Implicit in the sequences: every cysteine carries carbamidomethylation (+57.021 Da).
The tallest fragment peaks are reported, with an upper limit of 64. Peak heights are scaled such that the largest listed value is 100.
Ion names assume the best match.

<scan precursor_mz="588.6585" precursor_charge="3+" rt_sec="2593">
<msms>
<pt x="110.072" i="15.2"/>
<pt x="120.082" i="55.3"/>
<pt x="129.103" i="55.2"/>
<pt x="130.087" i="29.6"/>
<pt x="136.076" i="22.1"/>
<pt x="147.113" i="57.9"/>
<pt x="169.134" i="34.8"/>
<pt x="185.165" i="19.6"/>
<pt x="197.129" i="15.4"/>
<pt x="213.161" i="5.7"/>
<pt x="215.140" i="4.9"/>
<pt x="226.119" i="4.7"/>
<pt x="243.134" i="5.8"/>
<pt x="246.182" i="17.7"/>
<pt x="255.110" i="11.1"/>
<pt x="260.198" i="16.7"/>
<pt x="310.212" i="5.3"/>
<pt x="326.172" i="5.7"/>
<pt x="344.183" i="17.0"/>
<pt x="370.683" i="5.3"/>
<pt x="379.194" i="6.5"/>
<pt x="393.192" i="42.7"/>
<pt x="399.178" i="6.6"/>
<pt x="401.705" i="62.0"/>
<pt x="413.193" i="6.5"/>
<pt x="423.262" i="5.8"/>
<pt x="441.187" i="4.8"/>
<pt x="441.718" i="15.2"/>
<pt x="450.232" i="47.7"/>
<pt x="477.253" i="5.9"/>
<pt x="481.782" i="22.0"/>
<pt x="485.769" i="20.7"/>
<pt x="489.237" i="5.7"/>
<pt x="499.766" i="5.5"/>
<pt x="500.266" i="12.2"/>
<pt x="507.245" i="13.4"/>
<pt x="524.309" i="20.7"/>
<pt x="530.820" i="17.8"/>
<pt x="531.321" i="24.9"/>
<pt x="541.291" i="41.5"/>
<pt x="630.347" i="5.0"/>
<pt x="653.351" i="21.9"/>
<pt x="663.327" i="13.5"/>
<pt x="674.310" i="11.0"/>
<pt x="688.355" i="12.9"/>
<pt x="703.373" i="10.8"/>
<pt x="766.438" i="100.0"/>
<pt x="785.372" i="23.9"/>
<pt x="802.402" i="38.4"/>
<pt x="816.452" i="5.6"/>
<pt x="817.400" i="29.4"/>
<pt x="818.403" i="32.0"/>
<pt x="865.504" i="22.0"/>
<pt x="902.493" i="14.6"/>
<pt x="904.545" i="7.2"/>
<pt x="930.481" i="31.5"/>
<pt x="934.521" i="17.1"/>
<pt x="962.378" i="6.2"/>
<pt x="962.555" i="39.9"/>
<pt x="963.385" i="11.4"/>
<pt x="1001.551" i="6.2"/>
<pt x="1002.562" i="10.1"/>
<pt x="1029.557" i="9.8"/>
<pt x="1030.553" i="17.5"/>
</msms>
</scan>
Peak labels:
110.072 → immonium H
120.082 → immonium F
129.103 → y1-H2O
130.087 → y1-NH3
136.076 → immonium Y
147.113 → y1
169.134 → internal PV-CO
185.165 → internal VL-CO
197.129 → internal PV
213.161 → internal VL
215.140 → internal LE-CO
243.134 → internal LE
260.198 → y2
310.212 → internal PVL
326.172 → internal LET-H2O
344.183 → internal LET
393.192 → b6-NH3^2
399.178 → internal HFN
401.705 → b6^2
413.193 → internal FQH
423.262 → y3
441.718 → b7-NH3^2
450.232 → b7^2
481.782 → y8^2
499.766 → b8^2
507.245 → internal LETY
524.309 → y4
541.291 → b4
653.351 → y5
688.355 → b5
703.373 → internal PVLETY
766.438 → y6
785.372 → b6-NH3
802.402 → b6
865.504 → y7
962.555 → y8
Best candidate: KFQHFNPVLETYIK
Posterior probability: 0.99
Competing matches: none
Modified residues: none; Precursor error: +7.4 ppm; Matched intensity: 72%; Protein match: Dedicator of cytokinesis protein 1 (DOCK1, Q14185); Residues the ladder does not order: K1-H4

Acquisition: Sample: Homo sapiens. Digestion enzyme: trypsin. The fragments were produced by HCD.